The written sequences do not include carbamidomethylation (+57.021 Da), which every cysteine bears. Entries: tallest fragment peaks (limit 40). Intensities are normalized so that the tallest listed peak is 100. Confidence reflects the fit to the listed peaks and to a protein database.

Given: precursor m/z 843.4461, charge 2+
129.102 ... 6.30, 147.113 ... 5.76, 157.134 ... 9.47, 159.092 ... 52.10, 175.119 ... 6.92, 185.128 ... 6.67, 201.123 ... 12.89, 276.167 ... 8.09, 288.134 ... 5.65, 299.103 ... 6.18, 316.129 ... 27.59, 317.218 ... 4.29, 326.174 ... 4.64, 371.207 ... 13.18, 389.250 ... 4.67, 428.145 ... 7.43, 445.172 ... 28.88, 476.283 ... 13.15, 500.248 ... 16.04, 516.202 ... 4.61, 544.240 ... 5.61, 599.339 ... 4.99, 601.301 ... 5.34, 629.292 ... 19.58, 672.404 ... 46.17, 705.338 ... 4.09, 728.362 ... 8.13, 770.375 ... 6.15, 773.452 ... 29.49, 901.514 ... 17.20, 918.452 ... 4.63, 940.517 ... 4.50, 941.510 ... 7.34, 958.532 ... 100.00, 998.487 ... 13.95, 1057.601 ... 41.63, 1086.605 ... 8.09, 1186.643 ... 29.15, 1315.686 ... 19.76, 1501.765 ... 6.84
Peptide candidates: {"AIWEEVGQTPVSLTR": 0.99}
PTMs: none
Elemental formula: C75H120N20O24
Calculated mass: 1684.8784 Da
Precursor error: -0.5 ppm
Explained intensity: 87%
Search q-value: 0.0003
Neutral mass: 1684.878 Da
Ions assigned: 175.12 (y1), 276.17 (y2), 389.25 (y3), 476.28 (y4), 672.40 (y6), 773.45 (y7), 901.51 (y8), 958.53 (y9), 1057.60 (y10), 1186.64 (y11), 1315.69 (y12), 1501.77 (y13), 185.13 (b2), 371.21 (b3), 500.25 (b4), 629.29 (b5), 728.36 (b6), 940.52 (y9-H2O), 941.51 (y9-NH3), 157.13 (a2), 601.30 (a5), 201.12 (SL internal), 288.13 (WE-CO internal), 316.13 (WE internal), 445.17 (WEE internal), 544.24 (WEEV internal), 159.09 (immonium W)

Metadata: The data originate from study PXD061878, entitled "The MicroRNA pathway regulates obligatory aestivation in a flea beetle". The origin of the sample is Psylliodes chrysocephalus. Recorded for this sample: material: whole body, adult females (pool of 4). Digestion was done with trypsin. For these measurements the instrument was Q Exactive and fragmentation was done by HCD.